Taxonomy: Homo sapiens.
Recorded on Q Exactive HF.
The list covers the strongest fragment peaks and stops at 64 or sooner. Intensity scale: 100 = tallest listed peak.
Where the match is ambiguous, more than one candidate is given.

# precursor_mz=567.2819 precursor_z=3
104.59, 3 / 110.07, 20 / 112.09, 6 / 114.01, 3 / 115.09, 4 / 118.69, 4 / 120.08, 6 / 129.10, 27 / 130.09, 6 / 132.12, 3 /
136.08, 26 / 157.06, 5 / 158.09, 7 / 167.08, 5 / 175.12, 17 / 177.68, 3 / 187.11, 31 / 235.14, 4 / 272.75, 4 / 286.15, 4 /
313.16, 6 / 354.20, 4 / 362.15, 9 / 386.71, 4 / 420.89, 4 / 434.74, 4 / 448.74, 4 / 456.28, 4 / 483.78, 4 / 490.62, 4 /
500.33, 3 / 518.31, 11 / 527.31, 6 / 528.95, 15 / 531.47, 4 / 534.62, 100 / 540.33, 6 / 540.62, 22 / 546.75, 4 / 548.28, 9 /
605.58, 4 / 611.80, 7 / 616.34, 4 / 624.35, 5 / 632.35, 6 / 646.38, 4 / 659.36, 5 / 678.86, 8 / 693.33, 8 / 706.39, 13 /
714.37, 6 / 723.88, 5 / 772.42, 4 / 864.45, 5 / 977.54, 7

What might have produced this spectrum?
RES(+79.97)NRLSAPSYLAR (prob. 99%)

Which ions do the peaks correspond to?
mz,ion
534.62,precursor-98^3
136.08,imm. Y
175.12,y1
706.39,y6
362.15,b5^2
678.86,b12-98^2
977.54,y9
158.09,y1-17
313.16,b5-98^2
714.37,b13-98^2
112.09,imm. R-17
624.35,y11^2
864.45,y8
286.15,b2
448.74,b8-98^2

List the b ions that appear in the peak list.
b2 and b5.